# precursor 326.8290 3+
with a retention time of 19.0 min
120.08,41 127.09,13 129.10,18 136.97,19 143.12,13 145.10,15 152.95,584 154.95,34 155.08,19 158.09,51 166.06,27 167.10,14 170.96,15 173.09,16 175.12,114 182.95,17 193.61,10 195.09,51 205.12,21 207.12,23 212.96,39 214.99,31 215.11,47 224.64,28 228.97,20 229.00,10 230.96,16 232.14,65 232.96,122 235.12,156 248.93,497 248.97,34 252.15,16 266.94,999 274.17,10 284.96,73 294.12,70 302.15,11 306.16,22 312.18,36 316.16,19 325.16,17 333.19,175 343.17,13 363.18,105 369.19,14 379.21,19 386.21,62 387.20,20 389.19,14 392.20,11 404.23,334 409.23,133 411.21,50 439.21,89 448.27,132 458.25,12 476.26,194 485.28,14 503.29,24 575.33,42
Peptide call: HGPFMPHR (confidence 0.90)
PTMs: none | Mass error: -0.2 ppm | Intensity explained: 12% | Backbone bonds with an ion: 5 of 7 | Neutral mass: 977.465 Da
Fragment matches:
imm F: 120.08
y1-NH3: 158.09
y1: 175.12
b2: 195.09
y3 2+: 205.12
y2: 312.18
y3-NH3: 392.20
y3: 409.23
a4: 411.21
b4: 439.21

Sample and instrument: The sample: organism: Metallosphaera javensis; material: whole cells; treatment: none (host monoculture). The proteins had been digested by trypsin. MS instrument: Orbitrap Exploris 480 | fragmentation: HCD.